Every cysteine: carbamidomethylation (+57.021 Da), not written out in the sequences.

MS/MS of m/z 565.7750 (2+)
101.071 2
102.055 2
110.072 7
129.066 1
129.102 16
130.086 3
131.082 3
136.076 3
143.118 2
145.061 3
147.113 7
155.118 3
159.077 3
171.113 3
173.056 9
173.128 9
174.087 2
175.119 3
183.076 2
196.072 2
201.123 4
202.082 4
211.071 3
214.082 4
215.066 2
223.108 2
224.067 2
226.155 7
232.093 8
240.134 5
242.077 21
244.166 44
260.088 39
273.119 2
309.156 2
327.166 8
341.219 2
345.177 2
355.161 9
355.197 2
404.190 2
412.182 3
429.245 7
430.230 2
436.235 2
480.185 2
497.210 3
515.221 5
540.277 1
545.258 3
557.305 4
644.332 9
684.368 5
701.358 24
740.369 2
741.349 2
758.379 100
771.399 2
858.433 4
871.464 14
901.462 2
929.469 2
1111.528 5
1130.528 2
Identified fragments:
ion	m/z
y1 +K	147.11
y2 +P	244.17
y4 +GQ	429.25
y5 +Q	557.31
y6 +S	644.33
y7 +G	701.36
y8 +G	758.38
y9 +L	871.46
y9(2+)	436.24
b2 +DG	173.06
b3 +S	260.09
y1-H2O	129.10
y1-NH3	130.09
y2-H2O	226.16
y3-NH3	355.20
y5-NH3	540.28
y8-H2O	740.37
y8-NH3	741.35
b3-H2O	242.08
b4-H2O	355.16
b5-H2O	412.18
a2	145.06
a3	232.09
int LG-CO	143.12
int LG	171.11
int SL-CO	173.13
int SL	201.12
int GGS	202.08
int GSQ	273.12
Q immonium	101.07
Peptide matches:
1. DGSLGGSQGQPK, confident, 99%
Modifications: none | Molecular formula: C45H75N15O19 | Theoretical neutral mass: 1129.5364 Da | Protein: Uncharacterized protein LOC107829141 (LOC107829141, A0AC58T1Q5) | Protein positions: 819-830

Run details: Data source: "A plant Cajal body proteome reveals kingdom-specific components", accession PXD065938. The biological source of the sample is Nicotiana benthamiana. Sample conditions: material: leaf; extract: streptavidin-enriched biotinylated proteins; treatment: biotin labelling; method: Q Exactive HF, top7; pooled peak list. Cleavage enzyme: trypsin. These are deconvoluted peaks, so an ion of higher charge, the precursor included, can appear at its 1+ m/z.